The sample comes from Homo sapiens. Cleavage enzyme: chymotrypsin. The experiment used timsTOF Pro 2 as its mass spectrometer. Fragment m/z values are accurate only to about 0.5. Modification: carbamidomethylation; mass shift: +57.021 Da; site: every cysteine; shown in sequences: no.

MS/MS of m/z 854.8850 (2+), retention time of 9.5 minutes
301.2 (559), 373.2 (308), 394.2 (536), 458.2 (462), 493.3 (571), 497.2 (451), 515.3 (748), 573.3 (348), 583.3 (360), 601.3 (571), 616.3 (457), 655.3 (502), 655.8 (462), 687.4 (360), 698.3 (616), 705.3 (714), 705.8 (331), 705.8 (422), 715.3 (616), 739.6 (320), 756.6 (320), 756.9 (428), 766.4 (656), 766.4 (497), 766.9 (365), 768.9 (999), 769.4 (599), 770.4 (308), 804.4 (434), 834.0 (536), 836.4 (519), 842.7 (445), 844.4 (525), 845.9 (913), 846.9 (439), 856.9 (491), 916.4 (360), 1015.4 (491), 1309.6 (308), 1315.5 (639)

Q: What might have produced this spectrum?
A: TAQVDAEEKEDVKSC (confidence 99%)

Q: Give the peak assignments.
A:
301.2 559 b3
373.2 308 none
394.2 536 y3
458.2 462 none
493.3 571 y4
497.2 451 b5-H2O
515.3 748 b5
573.3 348 none
583.3 360 none
601.3 571 none
616.3 457 none
655.3 502 y11²⁺
655.8 462 none
687.4 360 none
698.3 616 none
705.3 714 none
705.8 331 none
705.8 422 none
715.3 616 b7
739.6 320 none
756.6 320 none
756.9 428 none
766.4 656 none
766.4 497 none
766.9 365 none
768.9 999 y13²⁺
769.4 599 none
770.4 308 none
804.4 434 y14²⁺
834.0 536 none
836.4 519 none
842.7 445 none
844.4 525 b8
845.9 913 precursor-H2O²⁺
846.9 439 none
856.9 491 none
916.4 360 none
1015.4 491 none
1309.6 308 y11
1315.5 639 b12

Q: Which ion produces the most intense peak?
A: m/z 768.9: y13²⁺, the last 13 residues (QVDAEEKEDVKSC), charge 2+.

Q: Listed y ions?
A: y3, y4, y11, y13 and y14.

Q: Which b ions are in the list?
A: b3, b5, b7, b8 and b12.

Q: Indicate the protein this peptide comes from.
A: ATP synthase peripheral stalk subunit d, mitochondrial (ATP5PD, O75947), residues 87 to 101.